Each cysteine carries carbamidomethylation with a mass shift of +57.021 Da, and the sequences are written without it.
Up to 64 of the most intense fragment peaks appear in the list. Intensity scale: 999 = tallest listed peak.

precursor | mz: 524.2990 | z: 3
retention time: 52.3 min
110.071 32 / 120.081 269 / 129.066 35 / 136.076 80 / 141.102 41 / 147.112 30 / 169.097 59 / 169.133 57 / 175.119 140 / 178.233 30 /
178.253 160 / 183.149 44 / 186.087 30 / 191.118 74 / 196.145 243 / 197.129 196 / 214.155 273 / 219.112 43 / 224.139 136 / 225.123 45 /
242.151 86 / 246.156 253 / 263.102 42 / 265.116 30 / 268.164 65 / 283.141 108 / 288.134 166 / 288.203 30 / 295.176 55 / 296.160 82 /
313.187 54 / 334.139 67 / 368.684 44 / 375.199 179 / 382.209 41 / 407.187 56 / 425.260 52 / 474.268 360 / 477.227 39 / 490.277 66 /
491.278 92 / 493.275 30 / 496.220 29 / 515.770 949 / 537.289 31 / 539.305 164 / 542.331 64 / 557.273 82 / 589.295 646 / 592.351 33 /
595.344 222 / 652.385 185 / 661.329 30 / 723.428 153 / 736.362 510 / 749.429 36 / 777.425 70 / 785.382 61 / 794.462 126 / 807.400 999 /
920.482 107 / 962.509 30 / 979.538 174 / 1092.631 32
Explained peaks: [(175.119, "y1"), (288.203, "y2"), (425.260, "y3"), (539.305, "y4"), (652.385, "y5"), (723.428, "y6"), (794.462, "y7"), (979.538, "y9"), (490.277, "y9++"), (1092.631, "y10"), (595.344, "y11++"), (491.278, "y14+++"), (197.129, "b2"), (268.164, "b3"), (382.209, "b4"), (592.351, "b6"), (777.425, "b8"), (962.509, "y9-NH3"), (169.133, "a2"), (749.429, "a8"), (283.141, "int. PAN"), (493.275, "int. PANPL"), (110.071, "Imm-H")]
Putative peptide: VPANPLGQAAINHLR
Confidence: 0.99
Calculated mass: 1569.8740 Da
Share of listed intensity explained: 24%
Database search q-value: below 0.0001
Observed mass: 1569.875 Da
Stretches of unproven order: G7-Q8
Probable second peptide in the scan: QLAFDVEAR/2 at m/z 524.77, with b2 242.151, y2 246.156, b3 313.187, y3 375.199, y4 474.268, y5 589.295, y6 736.362, y7 807.400, y8 920.482

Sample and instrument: The material is from Moorella thermoacetica ATCC 39073. Sample details: strain: ATCC 39073. Proteins were subjected to digestion with trypsin. The measurements used Orbitrap Fusion Lumos as the mass spectrometer and HCD for fragmentation.